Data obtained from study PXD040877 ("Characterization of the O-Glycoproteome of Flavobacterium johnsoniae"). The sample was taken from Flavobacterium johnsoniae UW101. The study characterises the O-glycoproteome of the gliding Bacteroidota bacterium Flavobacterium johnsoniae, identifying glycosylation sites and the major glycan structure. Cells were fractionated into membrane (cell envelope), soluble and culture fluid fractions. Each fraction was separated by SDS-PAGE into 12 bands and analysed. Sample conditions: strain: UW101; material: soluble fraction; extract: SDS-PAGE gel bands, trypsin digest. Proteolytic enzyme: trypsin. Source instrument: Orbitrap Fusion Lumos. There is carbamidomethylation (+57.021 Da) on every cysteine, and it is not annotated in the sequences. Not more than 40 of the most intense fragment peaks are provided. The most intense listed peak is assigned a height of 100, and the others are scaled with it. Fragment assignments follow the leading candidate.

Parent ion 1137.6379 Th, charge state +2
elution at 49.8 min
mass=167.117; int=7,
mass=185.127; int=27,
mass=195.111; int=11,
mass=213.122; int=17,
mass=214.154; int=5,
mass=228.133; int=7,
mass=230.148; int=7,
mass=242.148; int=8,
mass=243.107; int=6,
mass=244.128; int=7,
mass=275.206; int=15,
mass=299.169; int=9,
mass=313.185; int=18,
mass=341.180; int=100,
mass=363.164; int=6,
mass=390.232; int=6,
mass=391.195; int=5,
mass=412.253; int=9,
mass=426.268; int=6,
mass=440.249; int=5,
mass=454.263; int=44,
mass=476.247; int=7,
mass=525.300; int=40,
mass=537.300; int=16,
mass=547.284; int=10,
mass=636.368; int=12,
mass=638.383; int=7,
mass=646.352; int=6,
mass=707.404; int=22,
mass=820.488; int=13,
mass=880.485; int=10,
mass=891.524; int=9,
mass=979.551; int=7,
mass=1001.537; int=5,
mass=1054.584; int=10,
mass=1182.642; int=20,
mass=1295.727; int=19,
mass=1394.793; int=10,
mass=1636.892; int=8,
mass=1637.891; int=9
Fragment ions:
341.180,b3
454.263,b4
525.300,b5
185.127,a2
707.404,y6
1182.642,y11
1295.727,y12
313.185,a3
213.122,b2
537.300,y4
275.206,y2
820.488,y7
636.368,y5
195.111,b2-H2O
1054.584,y9
880.485,b8
1394.793,y13
412.253,int VQIA
1637.891,y15 isotope
891.524,y8
299.169,int ALN
1636.892,y15
242.148,int QI
228.133,int VQ
244.128,int DK
638.383,b6
979.551,b9
390.232,y3
243.107,int NQ
363.164,int GAYA
426.268,a4
391.195,int FDK
214.154,int QI-CO
First choice: [+42.0106]-AVQIALNQVLGAYAIAVFDKK (fairly high, 90%)
Formula: C106H172N26O29
Theoretical neutral mass: 2273.2784 Da
Precursor mass error: -7.5 ppm
Explained intensity: 92%
Source protein: Glutamine--fructose-6-phosphate aminotransferase [isomerizing] (glmS, A5FLQ7)
Residues: 149-169
Species: Flavobacterium johnsoniae